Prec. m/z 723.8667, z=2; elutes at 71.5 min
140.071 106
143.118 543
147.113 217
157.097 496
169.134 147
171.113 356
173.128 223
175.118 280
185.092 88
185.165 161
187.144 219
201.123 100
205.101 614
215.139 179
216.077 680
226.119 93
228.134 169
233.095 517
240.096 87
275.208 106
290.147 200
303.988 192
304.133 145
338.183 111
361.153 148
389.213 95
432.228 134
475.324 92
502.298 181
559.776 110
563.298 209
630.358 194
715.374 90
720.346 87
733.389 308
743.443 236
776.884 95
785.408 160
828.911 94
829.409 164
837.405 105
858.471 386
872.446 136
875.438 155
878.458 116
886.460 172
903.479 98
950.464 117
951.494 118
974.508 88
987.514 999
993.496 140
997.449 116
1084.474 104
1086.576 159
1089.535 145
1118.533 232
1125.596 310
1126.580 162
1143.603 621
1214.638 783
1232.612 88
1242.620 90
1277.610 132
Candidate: TMAGVEDLQLVDR
How sure: 0.99
Elemental formula: C60H103N17O22S
Precursor mass error: +0.3 ppm
Matched intensity: 49%
Species: Bos taurus
Order not fixed by the main ion series: T1-M2
Interpreted peaks: 987.51 y8, 1214.64 y11, 1143.60 y10, 205.10 a2, 233.10 b2, 157.10 internal GV, 858.47 y7, 1125.60 y10-H2O, 175.12 y1, 743.44 y6, 563.30 y10-H2O^2+, 290.15 y2, 630.36 y5, 502.30 y4, 228.13 internal AGV, 1126.58 y10-NH3, 1086.58 y9, 361.15 b4, 304.13 b3, 389.21 y3

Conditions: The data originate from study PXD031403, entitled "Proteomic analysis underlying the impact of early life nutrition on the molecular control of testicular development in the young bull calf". Sample: Bos taurus. Recorded for this sample: material: testes parenchyma. Enzyme used for proteolysis: trypsin. Note that the data were acquired on Q Exactive with HCD fragmentation.